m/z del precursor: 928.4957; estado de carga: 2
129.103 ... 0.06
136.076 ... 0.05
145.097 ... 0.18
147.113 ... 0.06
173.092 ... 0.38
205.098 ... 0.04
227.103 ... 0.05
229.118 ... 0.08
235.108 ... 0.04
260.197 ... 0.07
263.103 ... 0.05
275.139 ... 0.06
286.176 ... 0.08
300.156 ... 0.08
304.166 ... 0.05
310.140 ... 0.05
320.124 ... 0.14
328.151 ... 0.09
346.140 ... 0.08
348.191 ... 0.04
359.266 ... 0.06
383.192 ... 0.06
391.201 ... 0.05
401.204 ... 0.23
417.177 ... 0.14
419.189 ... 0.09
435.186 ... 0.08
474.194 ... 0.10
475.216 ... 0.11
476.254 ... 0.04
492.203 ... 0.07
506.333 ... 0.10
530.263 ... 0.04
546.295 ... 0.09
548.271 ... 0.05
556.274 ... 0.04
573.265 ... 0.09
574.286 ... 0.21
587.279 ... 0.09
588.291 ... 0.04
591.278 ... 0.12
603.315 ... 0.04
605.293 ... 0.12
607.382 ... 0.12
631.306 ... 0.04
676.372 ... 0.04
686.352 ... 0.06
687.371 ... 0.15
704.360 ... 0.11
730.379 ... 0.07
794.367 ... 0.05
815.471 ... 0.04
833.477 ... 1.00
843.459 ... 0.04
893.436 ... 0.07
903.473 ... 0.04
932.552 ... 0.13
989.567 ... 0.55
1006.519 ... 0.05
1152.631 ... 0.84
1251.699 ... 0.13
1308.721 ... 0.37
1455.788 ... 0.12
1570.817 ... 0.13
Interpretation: TAIDFGVYGVPETFVIK [near certain]
Molecular formula: C89H134N18O25; Calculated monoisotopic mass: 1854.9768 Da; Mass error: +0.1 ppm; Intensity explained: 81%; Bonds covered: 14 of 16; Measured neutral mass: 1854.977 Da
Identified fragments:
m/z 147.11: y1
m/z 260.20: y2
m/z 359.27: y3
m/z 506.33: y4
m/z 607.38: y5
m/z 833.48: y7
m/z 932.55: y8
m/z 989.57: y9
m/z 1152.63: y10
m/z 1251.70: y11
m/z 1308.72: y12
m/z 1455.79: y13
m/z 1570.82: y14
m/z 173.09: b2
m/z 286.18: b3
m/z 401.20: b4
m/z 548.27: b5
m/z 605.29: b6
m/z 704.36: b7
m/z 129.10: y1-H2O
m/z 815.47: y7-H2O
m/z 383.19: b4-H2O
m/z 530.26: b5-H2O
m/z 587.28: b6-H2O
m/z 686.35: b7-H2O
m/z 145.10: a2
m/z 205.10: FG internal
m/z 227.10: PE internal
m/z 229.12: ID internal
m/z 235.11: DF-CO internal
m/z 263.10: DF internal
m/z 300.16: AID internal
m/z 304.17: FGV internal
m/z 310.14: PET-H2O internal
m/z 320.12: DFG internal
m/z 328.15: PET internal
m/z 348.19: TFV internal
m/z 475.22: PETF internal
m/z 574.29: PETFV internal
m/z 687.37: PETFVI internal
m/z 136.08: imm. Y

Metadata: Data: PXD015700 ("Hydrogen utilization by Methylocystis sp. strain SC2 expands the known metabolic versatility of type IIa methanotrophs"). The material is from Methylocystis hydrogenophila. Conditions of this sample: strain: SC2; material: cells. The protease here was trypsin. Analysis was carried out on Q Exactive.